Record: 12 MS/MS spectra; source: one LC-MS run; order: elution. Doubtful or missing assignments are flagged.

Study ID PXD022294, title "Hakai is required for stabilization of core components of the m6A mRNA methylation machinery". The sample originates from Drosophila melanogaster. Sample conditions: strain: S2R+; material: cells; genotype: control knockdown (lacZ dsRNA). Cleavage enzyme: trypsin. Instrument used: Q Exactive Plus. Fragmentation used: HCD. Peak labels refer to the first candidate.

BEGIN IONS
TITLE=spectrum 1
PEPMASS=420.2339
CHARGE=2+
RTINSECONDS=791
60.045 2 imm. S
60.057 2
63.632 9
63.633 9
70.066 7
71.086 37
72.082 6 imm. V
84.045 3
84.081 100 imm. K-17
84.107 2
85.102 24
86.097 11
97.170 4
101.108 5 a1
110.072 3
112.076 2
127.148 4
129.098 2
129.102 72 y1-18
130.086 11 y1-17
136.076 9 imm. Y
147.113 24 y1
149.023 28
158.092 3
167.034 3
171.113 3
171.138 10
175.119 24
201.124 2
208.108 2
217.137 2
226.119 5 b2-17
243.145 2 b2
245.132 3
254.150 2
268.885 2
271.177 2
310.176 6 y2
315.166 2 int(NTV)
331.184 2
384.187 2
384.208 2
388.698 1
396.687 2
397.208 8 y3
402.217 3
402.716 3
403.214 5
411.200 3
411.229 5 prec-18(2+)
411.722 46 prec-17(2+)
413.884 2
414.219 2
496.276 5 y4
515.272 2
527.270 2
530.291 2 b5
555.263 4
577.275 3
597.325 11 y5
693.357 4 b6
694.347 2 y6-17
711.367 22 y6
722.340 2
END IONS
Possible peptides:
- KNTVSYK [very strong]
Mass error: -1.9 ppm
Share of listed intensity explained: 59%
Protein match: FACT complex subunit spt16 (dre4, Q8IRG6)

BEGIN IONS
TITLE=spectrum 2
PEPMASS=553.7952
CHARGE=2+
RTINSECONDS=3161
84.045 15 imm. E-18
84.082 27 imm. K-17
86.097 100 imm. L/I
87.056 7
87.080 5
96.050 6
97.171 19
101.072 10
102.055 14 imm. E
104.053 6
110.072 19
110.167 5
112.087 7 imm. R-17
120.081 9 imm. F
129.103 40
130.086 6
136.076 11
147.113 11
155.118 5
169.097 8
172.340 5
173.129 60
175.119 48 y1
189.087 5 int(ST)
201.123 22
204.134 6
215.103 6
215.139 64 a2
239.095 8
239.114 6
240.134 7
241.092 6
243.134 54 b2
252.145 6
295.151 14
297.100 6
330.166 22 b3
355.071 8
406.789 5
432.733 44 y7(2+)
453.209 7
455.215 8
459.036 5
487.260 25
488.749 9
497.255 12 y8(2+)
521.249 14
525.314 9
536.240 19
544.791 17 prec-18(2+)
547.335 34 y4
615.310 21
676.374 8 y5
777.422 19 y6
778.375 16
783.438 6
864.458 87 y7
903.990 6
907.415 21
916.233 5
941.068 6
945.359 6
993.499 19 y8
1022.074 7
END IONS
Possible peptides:
- IESTEPFKR [very strong]
Mass error: -0.8 ppm
Share of listed intensity explained: 54%
Protein match: Protein bunched, class 2/F/G isoform (bun, Q24523)

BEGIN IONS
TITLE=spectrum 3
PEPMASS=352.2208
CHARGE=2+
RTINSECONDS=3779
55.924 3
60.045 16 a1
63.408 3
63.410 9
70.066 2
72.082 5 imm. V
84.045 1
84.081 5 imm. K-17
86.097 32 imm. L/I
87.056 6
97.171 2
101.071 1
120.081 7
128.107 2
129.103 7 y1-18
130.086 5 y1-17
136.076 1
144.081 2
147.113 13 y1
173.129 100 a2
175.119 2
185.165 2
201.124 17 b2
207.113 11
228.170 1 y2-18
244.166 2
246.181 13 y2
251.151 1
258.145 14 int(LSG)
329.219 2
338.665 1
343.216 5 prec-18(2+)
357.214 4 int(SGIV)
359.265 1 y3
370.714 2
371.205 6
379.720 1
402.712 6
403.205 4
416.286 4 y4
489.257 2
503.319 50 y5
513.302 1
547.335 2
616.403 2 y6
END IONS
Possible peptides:
- SLSGIVK [very strong]
Mass error: -0.8 ppm
Share of listed intensity explained: 78%
Protein match: Staphylococcal nuclease domain-containing protein 1 (Tudor-SN, Q9W0S7)

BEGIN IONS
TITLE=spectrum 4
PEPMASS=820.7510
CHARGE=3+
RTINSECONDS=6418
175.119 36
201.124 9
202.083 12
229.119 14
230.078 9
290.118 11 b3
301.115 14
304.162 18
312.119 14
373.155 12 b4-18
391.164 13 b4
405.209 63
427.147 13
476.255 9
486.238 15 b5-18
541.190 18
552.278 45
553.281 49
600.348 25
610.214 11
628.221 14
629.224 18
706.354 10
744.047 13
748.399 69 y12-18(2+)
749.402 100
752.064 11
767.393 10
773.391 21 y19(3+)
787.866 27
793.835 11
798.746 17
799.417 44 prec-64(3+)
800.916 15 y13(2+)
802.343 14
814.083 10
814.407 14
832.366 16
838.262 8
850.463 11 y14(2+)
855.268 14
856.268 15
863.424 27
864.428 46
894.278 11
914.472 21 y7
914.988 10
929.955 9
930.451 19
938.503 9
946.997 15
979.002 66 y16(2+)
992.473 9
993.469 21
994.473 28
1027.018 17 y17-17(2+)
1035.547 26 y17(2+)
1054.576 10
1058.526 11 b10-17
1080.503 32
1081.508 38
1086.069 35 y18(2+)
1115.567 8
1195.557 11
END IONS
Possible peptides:
- AAM[Oxidation]TIEQVSKTEQLTKEM[Oxidation]VYK [strong]
Mass error: +1.0 ppm
Share of listed intensity explained: 28%

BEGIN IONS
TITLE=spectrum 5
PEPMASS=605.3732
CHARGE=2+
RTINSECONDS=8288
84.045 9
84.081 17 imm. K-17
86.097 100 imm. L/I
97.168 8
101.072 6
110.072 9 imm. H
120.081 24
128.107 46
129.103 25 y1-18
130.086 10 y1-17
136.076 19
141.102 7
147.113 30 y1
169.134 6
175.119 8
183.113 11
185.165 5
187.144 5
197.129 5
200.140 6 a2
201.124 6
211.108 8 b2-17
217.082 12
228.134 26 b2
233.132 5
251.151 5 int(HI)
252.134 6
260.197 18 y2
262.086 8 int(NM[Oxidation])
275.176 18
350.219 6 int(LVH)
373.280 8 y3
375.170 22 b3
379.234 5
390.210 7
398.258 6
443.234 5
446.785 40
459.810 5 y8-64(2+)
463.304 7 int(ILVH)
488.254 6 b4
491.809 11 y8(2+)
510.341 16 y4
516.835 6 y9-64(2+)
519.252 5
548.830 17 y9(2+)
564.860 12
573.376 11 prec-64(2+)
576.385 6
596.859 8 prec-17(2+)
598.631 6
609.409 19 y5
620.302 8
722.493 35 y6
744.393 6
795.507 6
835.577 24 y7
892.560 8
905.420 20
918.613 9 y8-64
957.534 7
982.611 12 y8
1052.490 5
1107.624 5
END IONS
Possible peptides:
- LNM[Oxidation]ILVHILK [very strong]
Mass error: +0.3 ppm
Share of listed intensity explained: 57%
Protein match: Exportin-1 (emb, Q9TVM2)

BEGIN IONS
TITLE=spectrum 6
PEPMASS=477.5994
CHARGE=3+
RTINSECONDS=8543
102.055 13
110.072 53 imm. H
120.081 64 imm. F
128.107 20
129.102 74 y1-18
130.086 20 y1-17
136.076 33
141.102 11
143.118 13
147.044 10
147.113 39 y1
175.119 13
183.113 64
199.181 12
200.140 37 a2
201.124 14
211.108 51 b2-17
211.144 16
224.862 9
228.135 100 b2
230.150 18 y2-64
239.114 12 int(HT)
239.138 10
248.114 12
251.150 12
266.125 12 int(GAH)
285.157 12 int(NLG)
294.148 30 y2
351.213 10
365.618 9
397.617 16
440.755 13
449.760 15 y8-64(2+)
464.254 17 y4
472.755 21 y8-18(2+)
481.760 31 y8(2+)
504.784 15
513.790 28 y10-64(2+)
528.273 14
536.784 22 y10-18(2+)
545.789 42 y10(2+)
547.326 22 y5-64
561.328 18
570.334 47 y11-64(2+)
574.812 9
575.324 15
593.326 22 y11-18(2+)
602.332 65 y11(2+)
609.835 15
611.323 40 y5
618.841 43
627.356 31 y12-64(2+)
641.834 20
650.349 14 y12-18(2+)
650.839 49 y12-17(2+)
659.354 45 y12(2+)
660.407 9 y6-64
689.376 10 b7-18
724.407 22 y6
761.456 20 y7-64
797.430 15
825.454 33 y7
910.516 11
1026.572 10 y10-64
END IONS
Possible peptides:
- LNLGAHTIFGLM[Oxidation]K [very strong]
Mass error: +0.8 ppm
Share of listed intensity explained: 70%
Protein match: Shattered (shtd, Q9VXV3)

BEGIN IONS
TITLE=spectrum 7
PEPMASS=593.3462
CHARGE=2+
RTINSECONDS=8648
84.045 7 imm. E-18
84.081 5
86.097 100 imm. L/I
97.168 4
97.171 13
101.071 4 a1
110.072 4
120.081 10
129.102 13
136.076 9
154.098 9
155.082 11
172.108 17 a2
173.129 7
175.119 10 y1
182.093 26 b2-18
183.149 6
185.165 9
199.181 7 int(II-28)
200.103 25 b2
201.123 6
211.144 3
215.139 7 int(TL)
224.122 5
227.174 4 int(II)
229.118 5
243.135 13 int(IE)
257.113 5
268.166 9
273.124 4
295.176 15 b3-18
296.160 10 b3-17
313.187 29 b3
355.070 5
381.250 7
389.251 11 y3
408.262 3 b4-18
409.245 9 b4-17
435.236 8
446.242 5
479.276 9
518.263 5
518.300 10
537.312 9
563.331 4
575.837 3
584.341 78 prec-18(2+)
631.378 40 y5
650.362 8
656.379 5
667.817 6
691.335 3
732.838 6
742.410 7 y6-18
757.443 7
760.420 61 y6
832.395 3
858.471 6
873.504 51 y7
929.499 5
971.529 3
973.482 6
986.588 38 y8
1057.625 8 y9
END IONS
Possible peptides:
- QAIIELETLR [very strong]
Mass error: +1.1 ppm
Share of listed intensity explained: 69%
Protein match: Protein lava lamp (lva, Q8MSS1)

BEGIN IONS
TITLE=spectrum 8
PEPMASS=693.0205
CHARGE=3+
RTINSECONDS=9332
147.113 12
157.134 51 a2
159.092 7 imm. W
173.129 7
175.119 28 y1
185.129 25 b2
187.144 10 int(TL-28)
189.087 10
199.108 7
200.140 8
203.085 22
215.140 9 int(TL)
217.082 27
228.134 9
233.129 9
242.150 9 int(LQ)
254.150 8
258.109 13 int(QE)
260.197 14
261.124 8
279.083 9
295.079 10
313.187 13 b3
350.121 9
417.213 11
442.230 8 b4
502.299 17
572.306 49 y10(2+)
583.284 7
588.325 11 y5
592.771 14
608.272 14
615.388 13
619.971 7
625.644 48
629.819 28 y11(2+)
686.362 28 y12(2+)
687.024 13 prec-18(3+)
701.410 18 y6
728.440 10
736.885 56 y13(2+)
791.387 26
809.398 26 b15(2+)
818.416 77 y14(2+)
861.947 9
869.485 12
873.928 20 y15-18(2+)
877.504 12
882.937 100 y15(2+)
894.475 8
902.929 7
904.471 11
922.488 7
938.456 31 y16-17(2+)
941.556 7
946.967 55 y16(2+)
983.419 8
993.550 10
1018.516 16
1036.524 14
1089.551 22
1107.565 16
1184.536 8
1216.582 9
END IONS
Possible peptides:
- ALQEYTLDNRGDIGAWVR [very strong]
Mass error: +0.4 ppm
Share of listed intensity explained: 57%
Protein match: Tubulin-specific chaperone D (Tbcd, Q9VQ78)

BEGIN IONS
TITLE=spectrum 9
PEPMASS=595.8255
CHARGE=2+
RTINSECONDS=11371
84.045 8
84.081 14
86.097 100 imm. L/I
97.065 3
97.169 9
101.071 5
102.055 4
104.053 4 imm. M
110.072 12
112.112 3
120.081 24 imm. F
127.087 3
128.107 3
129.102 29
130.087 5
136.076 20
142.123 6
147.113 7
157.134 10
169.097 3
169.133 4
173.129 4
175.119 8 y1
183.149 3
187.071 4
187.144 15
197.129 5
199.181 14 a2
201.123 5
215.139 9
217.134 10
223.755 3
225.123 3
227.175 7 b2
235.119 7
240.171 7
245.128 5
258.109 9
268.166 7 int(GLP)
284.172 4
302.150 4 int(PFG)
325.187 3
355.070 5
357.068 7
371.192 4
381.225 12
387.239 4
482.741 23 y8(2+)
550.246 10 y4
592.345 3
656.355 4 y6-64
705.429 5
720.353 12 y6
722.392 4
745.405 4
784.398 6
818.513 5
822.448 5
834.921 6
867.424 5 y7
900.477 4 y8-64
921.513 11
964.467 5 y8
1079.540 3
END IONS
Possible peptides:
- LLPFGLPM[Oxidation]MR [weak]
- LLPFGLPMM[Oxidation]R [weak]
The site of the modification is ambiguous.

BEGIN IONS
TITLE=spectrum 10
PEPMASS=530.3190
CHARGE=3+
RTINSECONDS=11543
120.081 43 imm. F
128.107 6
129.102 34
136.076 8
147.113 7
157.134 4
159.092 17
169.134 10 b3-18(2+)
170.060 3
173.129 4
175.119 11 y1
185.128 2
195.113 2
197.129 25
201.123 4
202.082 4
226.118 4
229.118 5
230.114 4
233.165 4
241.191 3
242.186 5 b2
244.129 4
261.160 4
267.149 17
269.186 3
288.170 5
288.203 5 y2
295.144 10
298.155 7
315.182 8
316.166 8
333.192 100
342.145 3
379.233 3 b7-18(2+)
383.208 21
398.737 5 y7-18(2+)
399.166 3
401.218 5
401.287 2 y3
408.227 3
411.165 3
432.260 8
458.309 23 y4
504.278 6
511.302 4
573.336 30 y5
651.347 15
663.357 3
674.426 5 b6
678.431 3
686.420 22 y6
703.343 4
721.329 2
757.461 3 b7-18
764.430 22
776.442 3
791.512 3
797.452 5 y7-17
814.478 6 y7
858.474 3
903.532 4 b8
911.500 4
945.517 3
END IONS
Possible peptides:
- LKLFTATQLDGLLR [very strong]
Mass error: +0.2 ppm
Share of listed intensity explained: 30%
Protein match: RE04053p (Upf2, Q9W3L1)
Likely co-fragmented peptide: FFLFLSER, charge 2, m/z 529.79; its peaks: b2 295.144, b3 408.227, y4 504.278, y5 651.347, y6 764.430, y7 911.500

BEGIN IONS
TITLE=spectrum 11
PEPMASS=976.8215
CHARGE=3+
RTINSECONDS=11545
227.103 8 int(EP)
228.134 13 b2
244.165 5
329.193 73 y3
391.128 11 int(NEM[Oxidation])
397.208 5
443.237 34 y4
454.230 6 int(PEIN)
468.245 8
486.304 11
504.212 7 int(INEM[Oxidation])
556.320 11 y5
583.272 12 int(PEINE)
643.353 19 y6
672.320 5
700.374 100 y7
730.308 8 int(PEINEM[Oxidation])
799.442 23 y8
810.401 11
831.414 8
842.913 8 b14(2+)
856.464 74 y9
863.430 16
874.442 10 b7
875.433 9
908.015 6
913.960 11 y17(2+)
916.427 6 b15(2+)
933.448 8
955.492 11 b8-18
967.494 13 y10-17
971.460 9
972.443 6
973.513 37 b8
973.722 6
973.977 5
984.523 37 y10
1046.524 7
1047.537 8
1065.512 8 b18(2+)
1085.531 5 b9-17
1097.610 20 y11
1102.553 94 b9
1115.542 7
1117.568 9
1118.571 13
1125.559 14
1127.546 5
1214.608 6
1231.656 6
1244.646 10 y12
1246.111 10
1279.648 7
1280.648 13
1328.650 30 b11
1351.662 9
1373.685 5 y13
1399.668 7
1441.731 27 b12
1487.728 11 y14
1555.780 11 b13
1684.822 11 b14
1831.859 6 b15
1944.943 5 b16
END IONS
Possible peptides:
- NIEDFRVVEPEINEM[Oxidation]LQGVGSLNPGR [very strong]
Mass error: -0.7 ppm
Share of listed intensity explained: 76%

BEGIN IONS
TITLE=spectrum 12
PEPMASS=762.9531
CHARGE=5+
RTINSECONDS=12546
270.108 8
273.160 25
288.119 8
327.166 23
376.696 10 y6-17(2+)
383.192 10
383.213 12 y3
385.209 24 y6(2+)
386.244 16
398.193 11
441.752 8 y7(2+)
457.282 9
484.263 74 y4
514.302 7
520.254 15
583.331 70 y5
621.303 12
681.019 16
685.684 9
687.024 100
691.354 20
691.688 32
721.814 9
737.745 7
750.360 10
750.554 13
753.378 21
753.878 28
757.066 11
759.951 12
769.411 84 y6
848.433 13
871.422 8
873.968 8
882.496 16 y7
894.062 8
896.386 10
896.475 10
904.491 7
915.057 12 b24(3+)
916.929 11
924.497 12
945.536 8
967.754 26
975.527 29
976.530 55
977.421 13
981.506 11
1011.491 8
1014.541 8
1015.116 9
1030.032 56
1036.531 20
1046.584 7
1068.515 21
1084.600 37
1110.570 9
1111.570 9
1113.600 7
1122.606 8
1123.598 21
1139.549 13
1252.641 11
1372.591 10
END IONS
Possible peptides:
- M[Oxidation]PETDELSFQKGDIFFVHNDM[Oxidation]GDGWLWVTAHR [weak]